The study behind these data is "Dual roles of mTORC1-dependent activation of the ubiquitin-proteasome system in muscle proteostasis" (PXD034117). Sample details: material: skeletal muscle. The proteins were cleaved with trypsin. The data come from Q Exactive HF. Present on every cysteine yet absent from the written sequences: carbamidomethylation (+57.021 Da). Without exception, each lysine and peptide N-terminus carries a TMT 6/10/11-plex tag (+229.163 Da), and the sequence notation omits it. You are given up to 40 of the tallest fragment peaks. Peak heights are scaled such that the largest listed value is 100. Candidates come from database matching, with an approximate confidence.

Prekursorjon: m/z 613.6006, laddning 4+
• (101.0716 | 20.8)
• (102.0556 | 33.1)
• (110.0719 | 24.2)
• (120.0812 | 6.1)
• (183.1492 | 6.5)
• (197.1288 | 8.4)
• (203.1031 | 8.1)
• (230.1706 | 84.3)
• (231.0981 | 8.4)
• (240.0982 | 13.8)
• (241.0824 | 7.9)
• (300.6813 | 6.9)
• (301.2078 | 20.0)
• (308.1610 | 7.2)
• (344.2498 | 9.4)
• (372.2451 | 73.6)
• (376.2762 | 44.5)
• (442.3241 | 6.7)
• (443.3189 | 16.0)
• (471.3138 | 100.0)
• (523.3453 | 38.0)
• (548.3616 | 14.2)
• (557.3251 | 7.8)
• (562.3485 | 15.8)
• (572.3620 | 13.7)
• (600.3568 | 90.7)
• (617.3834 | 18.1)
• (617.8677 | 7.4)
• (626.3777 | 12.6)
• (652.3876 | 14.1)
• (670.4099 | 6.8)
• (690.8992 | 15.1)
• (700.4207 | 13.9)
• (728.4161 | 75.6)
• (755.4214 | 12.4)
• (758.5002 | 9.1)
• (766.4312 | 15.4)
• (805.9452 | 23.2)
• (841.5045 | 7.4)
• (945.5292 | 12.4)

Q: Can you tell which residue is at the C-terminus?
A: Lysine (K).

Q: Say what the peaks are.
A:
y1 376.28
y2 523.35
y3 652.39
y4 766.43
y5++ 562.35
y6++ 626.38
y7++ 690.90
y8++ 755.42
y9++ 805.95
b1 301.21
b2 372.25
b3 471.31
b4 600.36
b5 728.42
b6 841.50
y6-NH3++ 617.87
a2 344.25
a3 443.32
a4 572.36
a5 700.42
int. TE-CO 203.10
int. TE 231.10
immonium Q 101.07
immonium E 102.06
immonium F 120.08
tag ion 230.17

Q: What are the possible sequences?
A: AAVEQLTEEQKNEFK
Estimated confidence: firm, 99%

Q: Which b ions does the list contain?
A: b1, b2, b3, b4, b5 and b6.

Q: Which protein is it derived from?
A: Troponin C, slow skeletal and cardiac muscles (Tnnc1, P19123), residues 7 to 21.